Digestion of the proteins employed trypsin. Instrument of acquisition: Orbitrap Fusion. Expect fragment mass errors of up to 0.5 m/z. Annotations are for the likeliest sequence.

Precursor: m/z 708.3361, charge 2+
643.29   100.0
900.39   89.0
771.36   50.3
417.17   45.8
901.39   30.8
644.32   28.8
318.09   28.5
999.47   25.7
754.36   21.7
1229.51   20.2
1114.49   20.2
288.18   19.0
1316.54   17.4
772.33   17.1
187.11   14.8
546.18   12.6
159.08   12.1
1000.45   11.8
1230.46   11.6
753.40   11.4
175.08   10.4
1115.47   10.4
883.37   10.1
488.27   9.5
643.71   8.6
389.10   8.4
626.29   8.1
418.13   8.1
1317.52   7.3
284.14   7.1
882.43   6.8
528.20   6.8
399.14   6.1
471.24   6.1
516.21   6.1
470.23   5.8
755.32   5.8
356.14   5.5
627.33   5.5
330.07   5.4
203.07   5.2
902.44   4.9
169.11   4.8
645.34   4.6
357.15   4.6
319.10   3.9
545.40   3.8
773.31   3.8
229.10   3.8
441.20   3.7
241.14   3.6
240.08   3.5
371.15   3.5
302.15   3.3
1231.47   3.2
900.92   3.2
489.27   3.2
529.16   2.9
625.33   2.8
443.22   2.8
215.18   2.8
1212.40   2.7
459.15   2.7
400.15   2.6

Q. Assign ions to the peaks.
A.
- 175.08: y(1) +R
- 288.18: y(2) +I
- 546.18: y(4) +EE
- 643.29: y(5) +P
- 771.36: y(6) +Q
- 900.39: y(7) +E
- 999.47: y(8) +V
- 1114.49: y(9) +D
- 1229.51: y(10) +D
- 1316.54: y(11) +S
- 187.11: b(2) +VS
- 302.15: b(3) +D
- 516.21: b(5) +DV
- 773.31: b(7) +EQ
- 528.20: y(4)-H2O
- 625.33: y(5)-H2O
- 626.29: y(5)-NH3
- 753.40: y(6)-H2O
- 754.36: y(6)-NH3
- 882.43: y(7)-H2O
- 883.37: y(7)-NH3
- 169.11: b(2)-H2O
- 284.14: b(3)-H2O
- 399.14: b(4)-H2O
- 159.08: a(2)
- 389.10: a(4)
- 488.27: a(5)
- 417.17: y(3) or b(4)
- 772.33: y(6) 13C
- 1000.45: y(8) 13C
- 1115.47: y(9) 13C
- 1230.46: y(10) 13C
- 1317.52: y(11) 13C

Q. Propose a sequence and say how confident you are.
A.
1. VSDDVEQPEEIR (prob. 99%)